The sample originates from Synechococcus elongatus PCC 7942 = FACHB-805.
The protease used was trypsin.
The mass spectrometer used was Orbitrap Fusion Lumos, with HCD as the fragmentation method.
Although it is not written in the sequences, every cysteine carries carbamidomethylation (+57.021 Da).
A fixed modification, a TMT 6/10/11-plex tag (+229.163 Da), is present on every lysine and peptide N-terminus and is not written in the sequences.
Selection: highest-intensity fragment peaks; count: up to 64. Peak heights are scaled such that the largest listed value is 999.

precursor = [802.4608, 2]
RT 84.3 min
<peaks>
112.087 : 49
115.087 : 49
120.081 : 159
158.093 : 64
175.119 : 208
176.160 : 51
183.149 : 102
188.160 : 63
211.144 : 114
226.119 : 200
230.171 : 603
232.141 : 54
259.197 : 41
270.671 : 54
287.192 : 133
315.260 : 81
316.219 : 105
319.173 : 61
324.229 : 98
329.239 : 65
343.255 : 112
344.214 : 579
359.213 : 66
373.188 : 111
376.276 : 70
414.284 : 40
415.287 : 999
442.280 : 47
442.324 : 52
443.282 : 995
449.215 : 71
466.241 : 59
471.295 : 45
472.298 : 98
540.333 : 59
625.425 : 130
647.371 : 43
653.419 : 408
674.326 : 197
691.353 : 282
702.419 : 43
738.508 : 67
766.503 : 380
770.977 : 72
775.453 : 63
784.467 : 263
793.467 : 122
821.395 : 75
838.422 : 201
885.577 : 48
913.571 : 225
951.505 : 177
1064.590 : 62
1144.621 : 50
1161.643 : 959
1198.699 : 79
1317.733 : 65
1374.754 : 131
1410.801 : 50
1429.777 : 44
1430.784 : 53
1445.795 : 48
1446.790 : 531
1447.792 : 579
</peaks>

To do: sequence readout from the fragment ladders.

Taking the precursor at m/z 802.4608 with its charge of 2+, we get a neutral mass of 1602.907 Da.

y ladder as read from the C-terminus, with water plus a proton (19.018) as the base:
y1 175.119: +156.101 = R
y2 232.141: +57.022 = G
y3 319.173: +87.032 = S
y4 466.241: +147.068 = F
y6 691.353: +225.112 = tentatively P + Q, order unknown
y7 838.422: +147.069 = F
y8 951.505: +113.083 = L/I
y9 1064.590: +113.085 = L/I
y10 1161.643: +97.053 = P
y? 1317.733: +156.090 = tentatively R, or G + V, order unknown
Last y ion to MH+: 286.18 = G with the terminal +229.16

The b ions, taken from the N-terminus, build up from a proton (1.007):
b1 287.192: +286.185 = G with the terminal +229.16
b2 344.214: +57.022 = G
b3 443.282: +99.068 = V
b4 540.333: +97.051 = P
b5 653.419: +113.086 = L/I
b6 766.503: +113.084 = L/I
b7 913.571: +147.068 = F

Reading, N- to C-terminus: GGVPLLF(225.112 Da)FSGR (unresolved stretches are given as masses). L stands for leucine or isoleucine, which have the same mass.

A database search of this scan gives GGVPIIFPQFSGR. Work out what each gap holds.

PQ weighs 225.111, for the gap of 225.112.
Calculated mass 1602.909 Da; observed 1602.907 Da.

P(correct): 99%
Matched peaks: 112.09 [Imm-R-17] | 120.08 [Imm-F] | 158.09 [y1-17] | 175.12 [y1] | 183.15 [int(PI-28)] | 211.14 [int(PI)] | 226.12 [int(PQ)] | 230.17 [cleaved tag] | 232.14 [y2] | 259.20 [a1] | 287.19 [b1] | 316.22 [a2] | 319.17 [y3] | 324.23 [int(PII)] | 344.21 [b2] | 373.19 [int(FPQ)] | 415.29 [a3] | 443.28 [b3] | 449.22 [y4-17] | 466.24 [y4] | 471.30 [int(PIIF)] | 540.33 [b4] | 625.43 [a5] | 653.42 [b5] | 674.33 [y6-17] | 691.35 [y6] | 738.51 [a6] | 766.50 [b6] | 821.40 [y7-17] | 838.42 [y7] | 885.58 [a7] | 913.57 [b7] | 951.51 [y8] | 1064.59 [y9] | 1144.62 [y10-17] | 1161.64 [y10] | 1317.73 [y12]